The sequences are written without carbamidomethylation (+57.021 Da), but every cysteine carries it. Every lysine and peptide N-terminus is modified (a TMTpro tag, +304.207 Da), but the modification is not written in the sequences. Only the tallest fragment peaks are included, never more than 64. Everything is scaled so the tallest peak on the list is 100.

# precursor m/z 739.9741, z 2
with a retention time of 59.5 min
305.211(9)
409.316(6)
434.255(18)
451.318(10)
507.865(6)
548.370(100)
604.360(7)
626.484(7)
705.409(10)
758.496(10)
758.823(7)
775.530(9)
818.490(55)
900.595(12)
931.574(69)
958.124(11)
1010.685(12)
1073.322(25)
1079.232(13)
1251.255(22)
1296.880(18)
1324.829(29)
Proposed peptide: ELGTLIPK (confident, 99%)
Modifications: only the fixed ones
Molecular formula: C56[13C]14H121N11[15N]4O18
Monoisotopic mass: 1477.9365 Da
Precursor mass error: -1.9 ppm
Stretches of unproven order: L2-G3
Marked peaks:
305.211: cleaved tag
434.255: b1
451.318: y1
548.370: y2
604.360: b3
705.409: b4
818.490: b5
931.574: b6

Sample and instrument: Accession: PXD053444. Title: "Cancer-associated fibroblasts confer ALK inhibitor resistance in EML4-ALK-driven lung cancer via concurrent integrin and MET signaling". Sample organism: Homo sapiens. Urea lysis, reduction/alkylation, Lys-C digestion, TMTpro 16-plex labelling, pooling, high-pH reversed-phase fractionation into 24 concatenated fractions; nanoLC C18 120-min gradient, Q Exactive HF-X, top-20 DDA. Sample conditions: run type: fraction series; extract: whole proteome (no phospho-enrichment); tmt channels: vehicle (DMSO) or ALK inhibitor (AL1), monoculture or coculture with fibroblasts, 4 replicates each; fraction: 20.